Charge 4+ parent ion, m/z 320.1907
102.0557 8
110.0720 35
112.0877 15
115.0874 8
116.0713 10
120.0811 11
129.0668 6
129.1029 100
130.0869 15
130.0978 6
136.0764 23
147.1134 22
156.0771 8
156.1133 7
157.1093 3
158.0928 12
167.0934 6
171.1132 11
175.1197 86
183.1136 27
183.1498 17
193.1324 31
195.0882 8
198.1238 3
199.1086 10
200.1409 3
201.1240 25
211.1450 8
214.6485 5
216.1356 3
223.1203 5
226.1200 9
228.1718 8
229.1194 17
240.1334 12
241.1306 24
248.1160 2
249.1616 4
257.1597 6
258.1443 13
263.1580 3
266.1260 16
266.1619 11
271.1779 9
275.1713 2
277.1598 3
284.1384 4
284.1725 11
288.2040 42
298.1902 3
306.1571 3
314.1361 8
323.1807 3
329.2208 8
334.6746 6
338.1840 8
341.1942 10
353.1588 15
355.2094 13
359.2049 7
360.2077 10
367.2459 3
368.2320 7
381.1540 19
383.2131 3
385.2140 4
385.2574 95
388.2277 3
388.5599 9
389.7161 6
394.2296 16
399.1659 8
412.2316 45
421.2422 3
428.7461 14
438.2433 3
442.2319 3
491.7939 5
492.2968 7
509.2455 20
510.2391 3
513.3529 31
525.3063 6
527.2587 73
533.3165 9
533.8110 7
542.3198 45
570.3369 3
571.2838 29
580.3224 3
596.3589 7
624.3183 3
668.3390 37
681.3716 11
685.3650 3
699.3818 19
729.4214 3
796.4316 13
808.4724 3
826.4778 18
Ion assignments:
  175.1197 y1
  288.2040 y2
  385.2574 y3
  193.1324 y3++
  513.3529 y4
  729.4214 y6
  826.4778 y7
  491.7939 y8++
  542.3198 y9++
  394.2296 y10+++
  157.1093 y1-H2O
  158.0928 y1-NH3
  271.1779 y2-NH3
  367.2459 y3-H2O
  368.2320 y3-NH3
  808.4724 y7-H2O
  533.3165 y9-H2O++
  533.8110 y9-NH3++
  438.2433 b8-H2O++
  314.1361 int(PTD)
  355.2094 int(PTR)
  442.2319 int(PTDK)
  668.3390 int(PTRPTD)
  112.0877 imm(R-NH3)
Putative peptide: PPTRPTDKPLR
ID confidence: high
Also possible: none
Formula: C56H96N18O16
Calculated monoisotopic mass: 1276.7252 Da
Precursor error: +6.7 ppm
Backbone bonds with an ion: 9 of 10

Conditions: Sample source (organism): Homo sapiens. Recorded for this sample: material: cell line; strain: OVCA433. Dissociation method: HCD.